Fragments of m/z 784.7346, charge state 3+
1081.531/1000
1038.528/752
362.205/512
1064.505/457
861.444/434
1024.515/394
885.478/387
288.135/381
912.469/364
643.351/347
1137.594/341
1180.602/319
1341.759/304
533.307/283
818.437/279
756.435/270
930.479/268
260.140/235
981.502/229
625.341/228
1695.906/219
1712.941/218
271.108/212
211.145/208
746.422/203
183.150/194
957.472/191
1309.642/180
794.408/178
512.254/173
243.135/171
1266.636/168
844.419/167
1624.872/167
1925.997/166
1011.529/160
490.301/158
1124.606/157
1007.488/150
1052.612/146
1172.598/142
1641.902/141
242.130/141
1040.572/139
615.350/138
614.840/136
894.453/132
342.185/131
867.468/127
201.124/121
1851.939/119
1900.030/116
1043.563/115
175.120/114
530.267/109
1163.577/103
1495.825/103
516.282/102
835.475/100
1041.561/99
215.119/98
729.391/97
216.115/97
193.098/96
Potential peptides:
1. WTPIMSTLLEVGYDNVK(+43.01)SQK | 0.90
Mods: carbamylation on K17; Chemical formula: C105H166N26O33S; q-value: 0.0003; Neutral mass: 2351.182 Da; Residues the ladder does not order: W1-T2, P3-L8, N15-V16, S18-K20
Annotation:
1081.531: y9
362.205: y3
1064.505: y9-NH3
861.444: y7
1024.515: y8
288.135: b2
912.469: b8-H2O
643.351: int(PIMSTL)
1180.602: y10
533.307: y4
930.479: b8
260.140: a2
211.145: int(PI)
746.422: y6
183.150: int(PI-CO)
1309.642: y11
243.135: int(LE)
844.419: y7-NH3
1007.488: y8-NH3
1172.598: b10
615.350: y5-NH3
342.185: int(PIM)
1043.563: b9
530.267: int(PIMST)
1163.577: y10-NH3
516.282: y4-NH3
729.391: y6-NH3

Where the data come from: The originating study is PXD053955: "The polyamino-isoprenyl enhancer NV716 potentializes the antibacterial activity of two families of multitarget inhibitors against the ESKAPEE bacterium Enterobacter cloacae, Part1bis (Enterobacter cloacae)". The sample was obtained from Enterobacter cloacae. Conditions of this sample: strain: ATCC 23355; material: cell lysate; extract: streptavidin enrichment of click-labelled proteins. The peptides result from digestion with trypsin. Spectra from Q Exactive Plus. Charge deconvolution was applied to those fragments whose charge was readable.